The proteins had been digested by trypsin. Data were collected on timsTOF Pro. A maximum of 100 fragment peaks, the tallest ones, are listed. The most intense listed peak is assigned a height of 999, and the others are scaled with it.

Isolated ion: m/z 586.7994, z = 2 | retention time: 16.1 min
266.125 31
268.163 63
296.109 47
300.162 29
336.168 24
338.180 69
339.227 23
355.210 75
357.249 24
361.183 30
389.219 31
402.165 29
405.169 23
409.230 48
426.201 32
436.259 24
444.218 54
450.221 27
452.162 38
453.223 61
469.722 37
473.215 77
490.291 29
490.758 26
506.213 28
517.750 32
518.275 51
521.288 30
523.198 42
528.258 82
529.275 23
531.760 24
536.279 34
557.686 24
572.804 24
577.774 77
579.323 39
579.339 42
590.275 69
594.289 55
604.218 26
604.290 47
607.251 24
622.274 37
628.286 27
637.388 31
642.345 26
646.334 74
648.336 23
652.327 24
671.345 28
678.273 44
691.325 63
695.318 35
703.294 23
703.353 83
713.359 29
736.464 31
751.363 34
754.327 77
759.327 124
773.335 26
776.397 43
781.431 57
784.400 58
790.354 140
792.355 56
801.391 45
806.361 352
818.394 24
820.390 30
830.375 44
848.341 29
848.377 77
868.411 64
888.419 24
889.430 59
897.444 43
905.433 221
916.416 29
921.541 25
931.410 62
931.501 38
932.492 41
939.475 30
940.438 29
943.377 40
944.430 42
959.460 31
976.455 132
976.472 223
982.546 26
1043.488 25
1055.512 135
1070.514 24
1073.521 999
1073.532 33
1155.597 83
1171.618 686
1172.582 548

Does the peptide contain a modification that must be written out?
Yes, as follows: carbamidomethylation on C5.

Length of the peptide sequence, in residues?
It contains 10 residues.

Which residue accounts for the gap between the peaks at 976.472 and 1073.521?
The separation is 97.049, consistent with proline (P) at residue mass 97.053.

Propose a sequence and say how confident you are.
1. VPAVC(cam)QYAHK - 99%

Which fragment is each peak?
b3 268.163 | y3-NH3 338.180 | y3 355.210 | C(cam)QY internal 452.162 | y7²⁺ 453.223 | y4 518.275 | C(cam)QYA internal 523.198 | y5 646.334 | y6 806.361 | b7 818.394 | y7-NH3 888.419 | b8 889.430 | y7 905.433 | y8-NH3 959.460 | y8 976.472 | y9 1073.521

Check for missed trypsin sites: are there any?
Zero.

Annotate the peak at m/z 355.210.
The ion observed at m/z 355.210 is y3. It represents the last 3 residues (AHK), charge 1+.

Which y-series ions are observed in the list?
y3, y4, y5, y6, y7, y8 and y9.

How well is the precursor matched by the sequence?
Referenced to the computed m/z of 586.7977, the error is +2.9 ppm.